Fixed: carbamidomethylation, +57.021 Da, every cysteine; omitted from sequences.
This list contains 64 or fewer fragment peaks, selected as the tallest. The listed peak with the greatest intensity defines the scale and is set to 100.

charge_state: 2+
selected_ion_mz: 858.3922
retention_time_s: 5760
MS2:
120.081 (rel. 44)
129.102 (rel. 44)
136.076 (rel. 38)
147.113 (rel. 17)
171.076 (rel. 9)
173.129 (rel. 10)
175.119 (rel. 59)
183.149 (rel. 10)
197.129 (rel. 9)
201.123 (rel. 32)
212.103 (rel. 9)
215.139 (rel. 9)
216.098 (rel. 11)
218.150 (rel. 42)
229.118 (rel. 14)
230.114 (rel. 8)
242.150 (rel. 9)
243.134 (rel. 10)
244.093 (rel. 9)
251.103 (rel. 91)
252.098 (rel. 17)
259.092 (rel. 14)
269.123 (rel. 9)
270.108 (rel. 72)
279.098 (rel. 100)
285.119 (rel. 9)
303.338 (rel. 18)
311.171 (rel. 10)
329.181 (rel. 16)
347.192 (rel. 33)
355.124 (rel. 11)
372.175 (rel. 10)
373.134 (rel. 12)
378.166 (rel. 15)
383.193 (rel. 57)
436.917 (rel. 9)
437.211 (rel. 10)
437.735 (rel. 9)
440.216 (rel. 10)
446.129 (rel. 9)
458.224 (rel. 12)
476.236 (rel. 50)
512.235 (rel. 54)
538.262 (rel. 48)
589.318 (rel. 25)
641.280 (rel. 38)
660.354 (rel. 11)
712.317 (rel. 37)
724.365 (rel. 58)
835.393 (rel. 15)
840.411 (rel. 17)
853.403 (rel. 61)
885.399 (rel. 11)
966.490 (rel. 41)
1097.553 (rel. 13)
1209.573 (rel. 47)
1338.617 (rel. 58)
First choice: DYVEDQIESVTFDR (0.99)
Modified residues: none
Calculated monoisotopic mass: 1714.7686 Da
Precursor mass error: +0.7 ppm
Cleavages seen: 9 of 13
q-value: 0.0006
Neutral mass: 1714.770 Da
Specificity: one end was not made by the enzyme
Order taken from the database: D1-Y2, D5-Q6, S9-V10, F12-D13
Peak assignments: 279.098: b2+, 251.103: a2+, 853.403: y7+, 175.119: y1+, 724.365: y6+, 1338.617: y11+, 538.262: y4+, 1209.573: y10+, 120.081: immonium F, 966.490: y8+, 136.076: immonium Y, 201.123: internal VT, 378.166: b3+, 835.393: y7-H2O+, 229.118: internal VE, 458.224: internal QIES, 373.134: internal EDQ, 216.098: internal DQ-CO, 355.124: internal EDQ-H2O, 437.211: y3+, 173.129: internal VT-CO, 243.134: internal IE, 244.093: internal DQ, 242.150: internal QI, 215.139: internal IE-CO

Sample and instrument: Digestion of the proteins employed trypsin. Measured on Q Exactive HF.